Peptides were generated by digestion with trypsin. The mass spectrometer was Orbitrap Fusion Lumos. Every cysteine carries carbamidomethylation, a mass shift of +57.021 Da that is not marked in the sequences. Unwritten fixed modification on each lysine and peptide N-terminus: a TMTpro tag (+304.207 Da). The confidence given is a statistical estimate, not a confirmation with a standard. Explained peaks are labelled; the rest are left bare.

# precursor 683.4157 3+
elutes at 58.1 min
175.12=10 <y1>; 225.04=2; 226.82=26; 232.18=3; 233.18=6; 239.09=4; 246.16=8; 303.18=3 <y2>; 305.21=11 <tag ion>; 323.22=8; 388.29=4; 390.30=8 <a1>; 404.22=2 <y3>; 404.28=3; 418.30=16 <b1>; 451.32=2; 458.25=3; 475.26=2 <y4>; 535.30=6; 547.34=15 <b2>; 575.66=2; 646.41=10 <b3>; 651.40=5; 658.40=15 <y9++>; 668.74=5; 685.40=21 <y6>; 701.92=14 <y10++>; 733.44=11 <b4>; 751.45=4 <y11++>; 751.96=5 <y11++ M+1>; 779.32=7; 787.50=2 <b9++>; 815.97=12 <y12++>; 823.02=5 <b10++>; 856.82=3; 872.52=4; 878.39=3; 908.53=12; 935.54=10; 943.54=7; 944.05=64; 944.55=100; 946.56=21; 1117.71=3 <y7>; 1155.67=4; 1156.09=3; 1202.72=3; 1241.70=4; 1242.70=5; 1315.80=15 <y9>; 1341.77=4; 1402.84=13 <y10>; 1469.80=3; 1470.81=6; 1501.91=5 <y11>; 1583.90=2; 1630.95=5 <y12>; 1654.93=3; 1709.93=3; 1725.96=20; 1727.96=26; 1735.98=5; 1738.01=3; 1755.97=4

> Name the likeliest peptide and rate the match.
IQ[+0.9840]VSPTKPLATQR
Confidence in the match: secure

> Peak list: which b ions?
b1, b2, b3, b4, b9 and b10.

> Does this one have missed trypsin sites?
No.